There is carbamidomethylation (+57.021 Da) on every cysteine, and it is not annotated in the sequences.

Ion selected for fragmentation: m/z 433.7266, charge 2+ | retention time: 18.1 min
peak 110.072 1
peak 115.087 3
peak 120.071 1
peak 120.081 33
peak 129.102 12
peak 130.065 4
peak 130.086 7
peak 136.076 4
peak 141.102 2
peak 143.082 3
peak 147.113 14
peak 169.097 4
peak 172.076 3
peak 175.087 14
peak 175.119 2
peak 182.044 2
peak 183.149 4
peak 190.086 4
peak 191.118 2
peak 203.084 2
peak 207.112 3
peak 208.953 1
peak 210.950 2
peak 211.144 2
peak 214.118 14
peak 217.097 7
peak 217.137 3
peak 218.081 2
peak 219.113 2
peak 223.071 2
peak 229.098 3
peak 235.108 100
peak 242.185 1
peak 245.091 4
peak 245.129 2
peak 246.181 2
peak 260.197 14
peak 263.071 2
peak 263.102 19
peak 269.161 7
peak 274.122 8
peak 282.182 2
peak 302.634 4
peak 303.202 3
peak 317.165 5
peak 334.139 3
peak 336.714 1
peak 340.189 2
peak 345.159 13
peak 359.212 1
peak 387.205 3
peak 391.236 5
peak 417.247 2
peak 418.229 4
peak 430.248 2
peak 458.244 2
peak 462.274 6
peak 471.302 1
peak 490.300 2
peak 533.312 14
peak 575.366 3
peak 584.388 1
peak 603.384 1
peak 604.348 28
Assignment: DFAAAMIK
Match confidence: high, 99%
Molecular formula: C39H63N9O11S
Mass error: +2.2 ppm
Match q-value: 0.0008
Residues whose order the peaks leave open: D1-F2
Peak labels: 115.087 is internal AA-28, 120.081 is Imm-F, 129.102 is y1-18, 130.086 is y1-17, 143.082 is internal AA, 147.113 is y1, 191.118 is internal FA-28, 203.084 is internal AM, 214.118 is internal AAA, 217.137 is internal MI-28, 219.113 is internal FA, 235.108 is a2, 242.185 is y2-18, 245.091 is b2-18, 245.129 is internal MI, 260.197 is y2, 263.102 is b2, 274.122 is internal AAM, 334.139 is b3, 345.159 is internal AAAM, 387.205 is internal AAMI, 391.236 is y3, 462.274 is y4, 533.312 is y5, 604.348 is y6

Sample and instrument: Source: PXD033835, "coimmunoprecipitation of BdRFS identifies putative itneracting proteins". The sample analysed here came from Brachypodium distachyon. The sample was digested using trypsin. Setup: Q Exactive HF, HCD.